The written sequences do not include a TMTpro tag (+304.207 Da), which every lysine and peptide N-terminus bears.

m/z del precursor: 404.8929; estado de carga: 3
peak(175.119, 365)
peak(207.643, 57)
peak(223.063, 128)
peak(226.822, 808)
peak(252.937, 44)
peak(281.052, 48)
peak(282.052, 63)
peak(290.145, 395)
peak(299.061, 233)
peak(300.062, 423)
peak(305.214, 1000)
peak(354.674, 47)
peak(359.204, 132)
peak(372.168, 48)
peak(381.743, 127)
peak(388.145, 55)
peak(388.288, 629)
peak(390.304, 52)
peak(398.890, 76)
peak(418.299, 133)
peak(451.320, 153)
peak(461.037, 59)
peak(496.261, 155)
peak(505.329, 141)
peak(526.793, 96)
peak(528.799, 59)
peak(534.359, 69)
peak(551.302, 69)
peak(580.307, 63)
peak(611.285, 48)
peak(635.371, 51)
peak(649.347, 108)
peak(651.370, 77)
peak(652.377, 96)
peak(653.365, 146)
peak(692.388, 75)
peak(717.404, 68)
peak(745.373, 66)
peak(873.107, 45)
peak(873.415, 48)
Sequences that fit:
1. LSPDHSPR, probability 99%
PTMs: only the fixed ones
Formula: C46[13C]7H86N14[15N]2O16
Precursor mass error: -1.2 ppm
Intensity explained: 34%
Backbone bonds with an ion: 6 of 7
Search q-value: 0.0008
Protein: Phosphoenolpyruvate carboxylase (ppc, Q6MQ73)
Organism: Bdellovibrio bacteriovorus
Marked peaks: y1 at 175.119; y3 at 359.204; y4 at 496.261; y5 at 611.285; y6²⁺ at 354.674; b1 at 418.299; b2 at 505.329; b4 at 717.404; a1 at 390.304; precursor-H2O³⁺ at 398.890; tag ion at 305.214

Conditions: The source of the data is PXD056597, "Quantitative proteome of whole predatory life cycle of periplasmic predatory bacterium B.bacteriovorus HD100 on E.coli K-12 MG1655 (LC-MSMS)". Sample origin: Bdellovibrio bacteriovorus HD100. Sample details: strain: HD100 and K-12 MG1655; material: cell pellet; genotype: wild type; medium: Ca/HEPES buffer. Enzyme: trypsin. The instrument was Orbitrap Fusion Lumos.